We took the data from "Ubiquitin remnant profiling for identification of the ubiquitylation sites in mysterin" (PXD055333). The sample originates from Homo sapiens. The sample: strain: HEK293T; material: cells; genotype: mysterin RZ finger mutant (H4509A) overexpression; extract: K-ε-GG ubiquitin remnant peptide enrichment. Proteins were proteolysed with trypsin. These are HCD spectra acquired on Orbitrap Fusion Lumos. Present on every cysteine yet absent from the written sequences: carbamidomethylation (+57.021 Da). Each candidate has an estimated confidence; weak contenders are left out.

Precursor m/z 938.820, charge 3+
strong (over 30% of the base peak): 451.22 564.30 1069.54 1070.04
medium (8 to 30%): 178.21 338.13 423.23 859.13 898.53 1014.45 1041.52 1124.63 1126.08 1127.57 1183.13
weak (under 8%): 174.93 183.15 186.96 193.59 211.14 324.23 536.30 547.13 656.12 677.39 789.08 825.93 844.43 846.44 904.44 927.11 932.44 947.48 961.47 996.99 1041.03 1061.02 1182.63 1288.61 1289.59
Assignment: (pyro)-QEPLLIGSTK(gg)SNMGHPEPASGLAALAK
Match probability: 0.90
Other contenders: none
Modified residues: cyclisation to pyroglutamate on the N-terminus and a diglycine remnant of ubiquitin on K10
Formula: C122H200N34O40S
Monoisotopic mass: 2813.4382 Da
Intensity explained: 73%
Backbone bonds with an ion: 8 of 26
Protein: Fatty acid synthase (FASN, P49327)
Organism: Homo sapiens
Neutral mass: 2813.438 Da
Order taken from the database: Q1-P3, S8-K10, S11-H15, P16-E17, P18-K27
Fragment annotation:
mz,ion
898.53,y10
1124.63,y12
825.93,y17²⁺
1041.03,y20²⁺
1069.54,y21²⁺
1126.08,y22²⁺
1182.63,y23²⁺
338.13,b3
451.22,b4
564.30,b5
677.39,b6
1061.02,y21-NH3²⁺
423.23,a4
183.15,internal-PL-CO
211.14,internal-PL
324.23,internal-PLL
1041.52,y20²⁺ isotope
1070.04,y21²⁺ isotope
1183.13,y23²⁺ isotope